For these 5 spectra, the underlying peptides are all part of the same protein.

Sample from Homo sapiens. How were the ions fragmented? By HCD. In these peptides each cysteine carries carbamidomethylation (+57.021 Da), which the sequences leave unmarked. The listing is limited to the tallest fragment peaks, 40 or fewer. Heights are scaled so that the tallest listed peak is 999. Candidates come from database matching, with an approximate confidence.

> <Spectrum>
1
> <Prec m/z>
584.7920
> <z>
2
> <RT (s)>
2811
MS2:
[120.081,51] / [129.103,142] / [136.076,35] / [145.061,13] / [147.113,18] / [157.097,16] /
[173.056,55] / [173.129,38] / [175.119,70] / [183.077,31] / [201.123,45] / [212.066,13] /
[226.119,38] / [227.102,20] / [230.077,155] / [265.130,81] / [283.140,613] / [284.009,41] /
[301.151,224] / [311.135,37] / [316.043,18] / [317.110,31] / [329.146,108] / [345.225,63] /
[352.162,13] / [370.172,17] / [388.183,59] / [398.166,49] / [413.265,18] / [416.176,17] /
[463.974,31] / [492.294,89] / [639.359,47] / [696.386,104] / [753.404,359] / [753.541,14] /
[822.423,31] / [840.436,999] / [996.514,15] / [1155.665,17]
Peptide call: GDGVSGGFFGIR
Confidence: very high
Runners-up: none found
Fragment annotation:
120.081  immonium F
129.103  int GV-CO
145.061  a2
157.097  int GV
173.056  b2
175.119  y1
212.066  b3-H2O
230.077  b3
301.151  a4
311.135  b4-H2O
329.146  b4
345.225  y3
388.183  a5
398.166  b5-H2O
416.176  b5
492.294  y4
639.359  y5
696.386  y6
753.404  y7
822.423  y8-H2O
840.436  y8

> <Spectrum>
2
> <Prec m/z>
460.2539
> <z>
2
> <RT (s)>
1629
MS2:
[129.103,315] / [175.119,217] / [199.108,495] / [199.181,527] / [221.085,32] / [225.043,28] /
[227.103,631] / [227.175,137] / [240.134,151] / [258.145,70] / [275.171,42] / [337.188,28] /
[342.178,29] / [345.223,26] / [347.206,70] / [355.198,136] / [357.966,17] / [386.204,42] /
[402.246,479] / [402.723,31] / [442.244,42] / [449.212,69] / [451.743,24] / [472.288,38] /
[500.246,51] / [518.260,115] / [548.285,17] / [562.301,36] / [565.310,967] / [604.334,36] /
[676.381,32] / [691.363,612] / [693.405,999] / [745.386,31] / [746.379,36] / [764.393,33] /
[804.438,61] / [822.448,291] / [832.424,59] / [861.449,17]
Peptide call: PEKYGAVR
Confidence: very high
Runners-up: none found
Fragment annotation:
175.119  y1
199.108  a2
227.103  b2
240.134  int EK-H2O
258.145  int EK
337.188  b3-H2O
345.223  y3
347.206  y6^2
355.198  b3
402.246  y4
402.723  y7-H2O^2
451.743  precursor-NH3^2
500.246  b4-H2O
518.260  b4
548.285  y5-NH3
565.310  y5
676.381  y6-NH3
693.405  y6
745.386  b7
804.438  y7-H2O
822.448  y7

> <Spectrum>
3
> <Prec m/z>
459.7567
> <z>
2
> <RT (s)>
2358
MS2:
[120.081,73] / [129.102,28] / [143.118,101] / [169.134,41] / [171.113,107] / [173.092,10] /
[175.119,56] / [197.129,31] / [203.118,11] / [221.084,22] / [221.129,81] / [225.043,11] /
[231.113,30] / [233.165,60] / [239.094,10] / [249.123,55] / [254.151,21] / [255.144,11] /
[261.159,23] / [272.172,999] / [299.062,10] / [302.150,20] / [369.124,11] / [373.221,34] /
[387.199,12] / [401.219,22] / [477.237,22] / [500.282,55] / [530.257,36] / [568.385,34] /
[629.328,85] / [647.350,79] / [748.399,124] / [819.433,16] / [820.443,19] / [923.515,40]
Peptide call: VATFLDPR
Confidence: very high
Runners-up: none found
Fragment annotation:
120.081  immonium F
143.118  a2
171.113  b2
173.092  int AT
175.119  y1
221.129  int TF-CO
231.113  int TF-H2O
233.165  int FL-CO
249.123  int TF
254.151  b3-H2O
255.144  y2-NH3
261.159  int FL
272.172  y2
387.199  y3
401.219  b4-H2O
477.237  int TFLD
500.282  y4
629.328  b6-H2O
748.399  y6
819.433  y7

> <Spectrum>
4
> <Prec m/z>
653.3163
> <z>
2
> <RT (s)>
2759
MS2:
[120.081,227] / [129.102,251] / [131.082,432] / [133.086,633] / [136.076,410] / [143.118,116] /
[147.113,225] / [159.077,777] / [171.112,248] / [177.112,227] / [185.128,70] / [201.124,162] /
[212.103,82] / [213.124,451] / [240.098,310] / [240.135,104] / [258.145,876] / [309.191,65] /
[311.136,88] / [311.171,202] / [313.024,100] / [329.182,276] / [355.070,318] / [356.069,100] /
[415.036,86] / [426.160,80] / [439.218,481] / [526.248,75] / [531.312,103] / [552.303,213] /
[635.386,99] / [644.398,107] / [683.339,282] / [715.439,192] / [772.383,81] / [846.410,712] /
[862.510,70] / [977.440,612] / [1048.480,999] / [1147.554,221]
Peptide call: SAVAMYMLYEK
Confidence: very high
Runners-up: none found
Fragment annotation:
129.102  y1-H2O
131.082  a2
136.076  immonium Y
143.118  int AV-CO
147.113  y1
159.077  b2
171.112  int AV
240.135  b3-H2O
258.145  b3
311.171  b4-H2O
329.182  b4
439.218  y3
552.303  y4
683.339  y5
846.410  y6
977.440  y7
1048.480  y8
1147.554  y9

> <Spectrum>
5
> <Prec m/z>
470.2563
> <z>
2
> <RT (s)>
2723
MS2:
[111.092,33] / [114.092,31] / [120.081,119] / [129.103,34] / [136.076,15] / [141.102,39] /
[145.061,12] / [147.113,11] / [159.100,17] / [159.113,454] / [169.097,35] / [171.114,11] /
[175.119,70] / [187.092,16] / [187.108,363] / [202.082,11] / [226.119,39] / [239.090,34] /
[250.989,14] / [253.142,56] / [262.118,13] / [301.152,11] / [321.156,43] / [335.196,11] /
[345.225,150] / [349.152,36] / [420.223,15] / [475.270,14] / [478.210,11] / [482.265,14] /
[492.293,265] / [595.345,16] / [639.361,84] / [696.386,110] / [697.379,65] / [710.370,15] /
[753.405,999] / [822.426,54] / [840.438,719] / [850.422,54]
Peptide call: VSGGFFGIR
Confidence: very high
Runners-up: none found
Fragment annotation:
120.081  immonium F
145.061  int SG
159.113  a2
169.097  b2-H2O
171.114  int GI
175.119  y1
187.108  b2
202.082  int SGG
226.119  b3-H2O
262.118  int GGF
301.152  b4
345.225  y3
349.152  int SGGF
475.270  y4-NH3
492.293  y4
639.361  y5
696.386  y6
753.405  y7
822.426  y8-H2O
840.438  y8

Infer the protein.
E3 SUMO-protein ligase ZBED1 (ZBED1, O96006).

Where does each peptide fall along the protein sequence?
PEKYGAVR (174-181), SAVAMYMLYEK (325-335), VATFLDPR (471-478), GDGVSGGFFGIR (678-689), VSGGFFGIR (681-689).

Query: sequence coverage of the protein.
They cover 6% of the protein, 39 of its 694 residues.